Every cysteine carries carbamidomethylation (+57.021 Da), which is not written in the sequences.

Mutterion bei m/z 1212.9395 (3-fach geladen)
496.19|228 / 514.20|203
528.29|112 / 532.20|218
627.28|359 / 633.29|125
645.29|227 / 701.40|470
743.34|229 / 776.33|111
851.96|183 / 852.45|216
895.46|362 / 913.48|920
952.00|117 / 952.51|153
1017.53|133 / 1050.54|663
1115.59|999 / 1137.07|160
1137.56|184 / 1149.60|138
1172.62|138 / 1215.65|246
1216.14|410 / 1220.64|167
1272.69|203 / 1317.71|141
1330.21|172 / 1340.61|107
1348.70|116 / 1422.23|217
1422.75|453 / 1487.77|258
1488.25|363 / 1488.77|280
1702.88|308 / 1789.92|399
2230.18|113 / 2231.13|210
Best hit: EMSTTIMGQDISLPVMISPTGVQAVHPDGEVAVAR (strong, 90%)
Modified residues: none
Formula: C155H258N42O52S3
Precursor mass error: -0.8 ppm
Explained intensity: 67%
Backbone bonds with an ion: 14 of 34
Stretches of unproven order: E1-I6, G8-I11, S12-L13, P14-V15, P19-V22, P27-D28, G29-R35
Fragment ions: 528.29 is internal PVMIS, 532.20 is b5-H2O, 645.29 is b6-H2O, 701.40 is y7, 776.33 is b7-H2O, 851.96 is y17²⁺, 852.45 is y17²⁺+i, 895.46 is y18²⁺, 913.48 is y9, 952.00 is y19²⁺, 952.51 is y19²⁺+i, 1017.53 is y20²⁺, 1050.54 is y10, 1115.59 is y22²⁺, 1149.60 is y11, 1215.65 is y24²⁺, 1216.14 is y24²⁺+i, 1220.64 is y12, 1348.70 is y13, 1422.23 is y28²⁺, 1487.77 is y29²⁺, 1702.88 is y17, 1789.92 is y18, 2230.18 is y22

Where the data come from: Proteolysis: trypsin. Data were collected with HCD fragmentation on Q Exactive.